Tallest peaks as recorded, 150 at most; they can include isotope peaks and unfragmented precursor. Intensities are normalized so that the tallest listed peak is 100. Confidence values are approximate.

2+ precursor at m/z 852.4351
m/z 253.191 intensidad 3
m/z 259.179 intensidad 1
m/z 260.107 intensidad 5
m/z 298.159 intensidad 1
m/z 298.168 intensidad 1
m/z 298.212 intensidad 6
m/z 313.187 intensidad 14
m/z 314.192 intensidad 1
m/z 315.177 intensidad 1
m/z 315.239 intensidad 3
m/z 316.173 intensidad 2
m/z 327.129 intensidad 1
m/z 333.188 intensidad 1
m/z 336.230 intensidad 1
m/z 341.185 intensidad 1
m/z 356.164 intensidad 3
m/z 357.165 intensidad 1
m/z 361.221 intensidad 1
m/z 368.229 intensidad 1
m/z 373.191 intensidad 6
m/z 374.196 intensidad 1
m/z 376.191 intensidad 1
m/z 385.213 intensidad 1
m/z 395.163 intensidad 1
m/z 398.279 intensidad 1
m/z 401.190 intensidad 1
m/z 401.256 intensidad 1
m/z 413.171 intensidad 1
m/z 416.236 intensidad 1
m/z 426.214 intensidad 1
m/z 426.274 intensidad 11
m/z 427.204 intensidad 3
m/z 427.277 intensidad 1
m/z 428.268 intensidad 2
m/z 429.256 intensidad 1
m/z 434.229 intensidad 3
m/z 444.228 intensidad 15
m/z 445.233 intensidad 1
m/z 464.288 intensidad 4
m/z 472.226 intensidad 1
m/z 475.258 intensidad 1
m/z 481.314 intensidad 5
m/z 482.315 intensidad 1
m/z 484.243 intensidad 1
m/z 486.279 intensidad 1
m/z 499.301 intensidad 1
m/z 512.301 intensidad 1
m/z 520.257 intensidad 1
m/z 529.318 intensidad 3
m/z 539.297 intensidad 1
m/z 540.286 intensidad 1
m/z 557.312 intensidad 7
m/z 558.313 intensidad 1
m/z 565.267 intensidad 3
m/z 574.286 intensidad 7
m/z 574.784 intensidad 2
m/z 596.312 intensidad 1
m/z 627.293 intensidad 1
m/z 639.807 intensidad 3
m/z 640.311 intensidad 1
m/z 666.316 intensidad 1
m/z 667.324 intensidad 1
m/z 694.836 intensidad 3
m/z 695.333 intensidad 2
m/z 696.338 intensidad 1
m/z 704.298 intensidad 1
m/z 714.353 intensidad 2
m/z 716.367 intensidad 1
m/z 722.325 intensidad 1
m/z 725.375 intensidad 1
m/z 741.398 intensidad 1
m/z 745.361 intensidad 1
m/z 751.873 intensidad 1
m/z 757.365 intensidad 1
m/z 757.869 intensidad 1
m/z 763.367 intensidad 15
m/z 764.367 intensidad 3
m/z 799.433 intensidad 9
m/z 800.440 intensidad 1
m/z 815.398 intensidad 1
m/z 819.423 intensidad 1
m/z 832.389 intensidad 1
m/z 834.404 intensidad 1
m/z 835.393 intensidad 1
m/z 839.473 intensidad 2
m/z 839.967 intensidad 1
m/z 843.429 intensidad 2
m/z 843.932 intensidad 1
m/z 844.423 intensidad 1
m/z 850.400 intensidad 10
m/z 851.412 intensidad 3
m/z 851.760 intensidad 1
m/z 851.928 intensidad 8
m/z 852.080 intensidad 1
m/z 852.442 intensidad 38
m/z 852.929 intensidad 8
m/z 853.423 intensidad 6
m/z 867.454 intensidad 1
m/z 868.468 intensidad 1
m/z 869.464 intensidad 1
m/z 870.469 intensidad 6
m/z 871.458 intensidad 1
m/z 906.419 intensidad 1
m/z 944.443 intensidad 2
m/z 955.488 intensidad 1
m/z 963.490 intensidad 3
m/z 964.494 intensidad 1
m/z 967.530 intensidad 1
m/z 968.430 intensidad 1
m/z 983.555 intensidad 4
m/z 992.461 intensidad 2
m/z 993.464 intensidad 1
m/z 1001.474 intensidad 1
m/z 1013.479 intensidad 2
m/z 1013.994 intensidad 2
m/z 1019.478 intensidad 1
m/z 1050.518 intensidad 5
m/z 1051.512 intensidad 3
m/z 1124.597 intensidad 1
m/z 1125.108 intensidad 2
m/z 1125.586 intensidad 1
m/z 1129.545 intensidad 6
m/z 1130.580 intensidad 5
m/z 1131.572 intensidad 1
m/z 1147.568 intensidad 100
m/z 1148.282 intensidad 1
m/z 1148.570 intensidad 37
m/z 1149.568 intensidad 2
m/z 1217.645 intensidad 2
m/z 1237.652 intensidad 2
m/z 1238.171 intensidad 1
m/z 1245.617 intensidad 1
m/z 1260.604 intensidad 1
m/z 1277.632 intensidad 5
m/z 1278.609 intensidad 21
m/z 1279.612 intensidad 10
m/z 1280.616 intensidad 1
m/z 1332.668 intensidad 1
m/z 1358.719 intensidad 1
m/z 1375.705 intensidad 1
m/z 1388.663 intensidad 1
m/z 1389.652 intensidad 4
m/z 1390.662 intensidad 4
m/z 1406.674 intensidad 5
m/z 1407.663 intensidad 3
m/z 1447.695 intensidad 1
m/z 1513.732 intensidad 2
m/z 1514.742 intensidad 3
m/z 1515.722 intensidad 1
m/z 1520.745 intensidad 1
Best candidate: IAIQMPSLSPTMTEGK
Certainty: 0.99
Chemical formula: C73H126N18O24S2 | Matched intensity: 67% | Bonds covered: 10 of 15 | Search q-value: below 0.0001
Labelled peaks:
m/z 434.229: y4+
m/z 565.267: y5+
m/z 666.316: y6+
m/z 763.367: y7+
m/z 850.400: y8+
m/z 963.490: y9+
m/z 1050.518: y10+
m/z 1147.568: y11+
m/z 574.286: y11++
m/z 1278.609: y12+
m/z 639.807: y12++
m/z 1406.674: y13+
m/z 298.212: b3+
m/z 426.274: b4+
m/z 557.312: b5+
m/z 741.398: b7+
m/z 745.361: y7-H2O+
m/z 832.389: y8-H2O+
m/z 1260.604: y12-H2O+
m/z 1388.663: y13-H2O+
m/z 1389.652: y13-NH3+
m/z 694.836: y13-H2O++
m/z 751.873: y14-NH3++
m/z 539.297: b5-H2O+
m/z 540.286: b5-NH3+
m/z 398.279: a4+
m/z 529.318: a5+
m/z 843.429: precursor-H2O++
m/z 852.442: precursor++
m/z 260.107: QM internal
m/z 313.187: AIQ internal
m/z 373.191: IQM internal
m/z 444.228: AIQM internal
m/z 314.192: AIQ internal 13C
m/z 374.196: IQM internal 13C
m/z 427.277: b4+ 13C
m/z 445.233: AIQM internal 13C
m/z 558.313: b5+ 13C
m/z 574.784: y11++ 13C
m/z 640.311: y12++ 13C
m/z 667.324: y6+ 13C
m/z 695.333: y13-H2O++ 13C
m/z 764.367: y7+ 13C
m/z 843.932: precursor-H2O++ 13C
m/z 964.494: y9+ 13C
m/z 1148.570: y11+ 13C
m/z 1149.568: y11+ 13C2
m/z 1279.612: y12+ 13C
m/z 1280.616: y12+ 13C2
m/z 1390.662: y13-NH3+ 13C

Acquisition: Sample origin: Myxococcus xanthus DK 1622. Recorded for this sample: strain: DK1622 background; material: cells. Enzymatic digestion was performed using trypsin. Precursors were fragmented using HCD; instrument: Orbitrap Exploris 480.